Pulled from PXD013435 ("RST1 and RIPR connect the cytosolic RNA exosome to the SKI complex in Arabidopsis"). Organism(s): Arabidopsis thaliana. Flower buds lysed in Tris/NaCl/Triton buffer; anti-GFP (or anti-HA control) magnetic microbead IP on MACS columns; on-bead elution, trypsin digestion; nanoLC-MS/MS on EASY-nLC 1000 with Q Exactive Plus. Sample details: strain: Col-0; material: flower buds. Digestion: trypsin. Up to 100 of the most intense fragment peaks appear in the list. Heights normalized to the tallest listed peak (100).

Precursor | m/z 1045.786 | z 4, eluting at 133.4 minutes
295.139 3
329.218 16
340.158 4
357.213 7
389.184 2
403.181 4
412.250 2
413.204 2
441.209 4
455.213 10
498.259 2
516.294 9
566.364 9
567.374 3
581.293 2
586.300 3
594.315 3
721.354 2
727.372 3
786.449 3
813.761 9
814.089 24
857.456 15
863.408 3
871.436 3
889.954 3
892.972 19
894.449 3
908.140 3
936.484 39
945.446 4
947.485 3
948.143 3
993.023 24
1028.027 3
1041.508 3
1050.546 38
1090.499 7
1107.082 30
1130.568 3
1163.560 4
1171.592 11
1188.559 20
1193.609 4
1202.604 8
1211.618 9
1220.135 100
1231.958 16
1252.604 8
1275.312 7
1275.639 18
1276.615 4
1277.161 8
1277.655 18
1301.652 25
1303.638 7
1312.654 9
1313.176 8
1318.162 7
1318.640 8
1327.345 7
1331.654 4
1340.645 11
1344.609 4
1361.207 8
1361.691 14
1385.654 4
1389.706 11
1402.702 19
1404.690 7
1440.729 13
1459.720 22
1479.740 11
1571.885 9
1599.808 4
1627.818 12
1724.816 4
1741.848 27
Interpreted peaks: y_4+ = 516.294 | y_10++ = 594.315 | y_15++ = 857.456 | y_16++ = 892.972 | y_17++ = 936.484 | y_18++ = 993.023 | y_19++ = 1050.546 | y_20++ = 1107.082 | y_21++ = 1171.592 | y_22++ = 1220.135 | y_22+++ = 813.761 | y_23++ = 1277.161 | y_24++ = 1312.654 | y_25++ = 1361.207 | y_26++ = 1389.706 | y_36+++ = 1275.312 | y_38+++ = 1327.345 | b_4+ = 357.213 | b_12+ = 1188.559 | b_13+ = 1301.652 | b_14+ = 1402.702 | b_15+ = 1459.720 | b_17+ = 1627.818 | b_18+ = 1741.848 | b_18++ = 871.436 | y_22-NH3++ = 1211.618 | b_14-NH3+ = 1385.654 | b_15-H2O++ = 721.354 | b_18-NH3+ = 1724.816 | a_4+ = 329.218 | a_17+ = 1599.808 | parent-NH3++++ = 1041.508 | internal TGVM = 389.184 | internal PEID = 455.213 | y_22+++ isotope = 814.089 | y_36+++ isotope = 1275.639 | y_23++ isotope = 1277.655
Likeliest peptide: VTGVMDTGDRGVITGPANPEIDISAGNLLEEGSLREPLMR, very likely, 90%
Bonds covered: 18 of 39; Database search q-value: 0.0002; Neutral mass: 4179.115 Da; Order taken from the database: V1-T2, G3-V4, M5-V12, G26-E30, E31-E36, P37-R40